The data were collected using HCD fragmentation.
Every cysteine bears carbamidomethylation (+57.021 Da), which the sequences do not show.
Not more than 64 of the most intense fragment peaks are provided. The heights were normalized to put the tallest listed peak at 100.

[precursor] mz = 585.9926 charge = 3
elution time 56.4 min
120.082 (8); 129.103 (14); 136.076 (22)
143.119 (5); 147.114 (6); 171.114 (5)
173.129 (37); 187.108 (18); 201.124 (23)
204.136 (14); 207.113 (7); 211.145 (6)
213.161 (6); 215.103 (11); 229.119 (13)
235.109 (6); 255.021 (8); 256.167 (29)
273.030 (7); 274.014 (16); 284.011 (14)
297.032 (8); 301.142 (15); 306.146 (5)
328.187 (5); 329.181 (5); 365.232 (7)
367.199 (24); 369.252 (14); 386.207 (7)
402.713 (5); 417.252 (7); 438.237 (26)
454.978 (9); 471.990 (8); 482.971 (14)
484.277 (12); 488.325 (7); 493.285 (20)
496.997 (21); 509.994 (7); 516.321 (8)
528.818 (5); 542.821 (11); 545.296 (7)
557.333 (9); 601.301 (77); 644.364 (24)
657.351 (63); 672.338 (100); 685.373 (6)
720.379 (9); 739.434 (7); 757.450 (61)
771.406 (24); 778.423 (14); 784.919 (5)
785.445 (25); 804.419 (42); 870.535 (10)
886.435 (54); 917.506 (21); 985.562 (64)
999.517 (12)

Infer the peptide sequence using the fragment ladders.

The precursor at m/z 585.9926, charge 3+, has a neutral mass of 1754.956 Da.

y ions: C-terminus first, starting mass water plus a proton (19.018):
y1 147.114: +128.096 = K
y2 204.136: +57.022 = G
y3 367.199: +163.063 = Y
y4 438.237: +71.038 = A
y5 601.301: +163.064 = Y
y6 672.338: +71.037 = A
y7 771.406: +99.068 = V
y8 886.435: +115.029 = D
y9 999.517: +113.082 = L/I
From the last y ion up to MH+: 756.45 = an unassigned stretch

b-ion ladder, read starting at the N-terminus, from a single proton (1.007):
b2 201.124: +200.117 = tentatively L/I + S, or T + V, order unknown
b ion 545.296: +344.172 = an unassigned stretch
b ion 644.364: +99.068 = V
b ion 757.450: +113.086 = L/I
b ion 870.535: +113.085 = L/I
b ion 985.562: +115.027 = D

Result: (200.117 Da)(344.172 Da)VLLDVAYAYGK, incomplete where a mass is shown. L stands for leucine or isoleucine, which have the same mass.

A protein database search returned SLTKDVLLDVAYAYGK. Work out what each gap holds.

Gap 200.117 -> SL (200.116)
Gap 344.172 -> TKD (344.170)
Total: 1754.945 Da calculated, 1754.956 Da from the precursor.

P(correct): 99%
Fragment ions:
| m/z | ion |
|---|---|
| 129.103 | y1-H2O |
| 136.076 | immonium Y |
| 143.119 | internal-VA-CO |
| 147.114 | y1 |
| 171.114 | internal-VA |
| 173.129 | a2 |
| 187.108 | y2-NH3 |
| 201.124 | b2 |
| 204.136 | y2 |
| 207.113 | internal-AY-CO |
| 213.161 | internal-VL |
| 215.103 | internal-DV |
| 229.119 | internal-LD |
| 235.109 | internal-AY |
| 306.146 | internal-AYA |
| 328.187 | internal-DVL |
| 367.199 | y3 |
| 386.207 | y7++ |
| 438.237 | y4 |
| 484.277 | b9-H2O++ |
| 493.285 | b9++ |
| 542.821 | b10++ |
| 545.296 | b5 |
| 601.301 | y5 |
| 644.364 | b6 |
| 672.338 | y6 |
| 739.434 | b7-H2O |
| 757.450 | b7 |
| 771.406 | y7 |
| 778.423 | y14++ |
| 870.535 | b8 |
| 886.435 | y8 |
| 985.562 | b9 |
| 999.517 | y9 |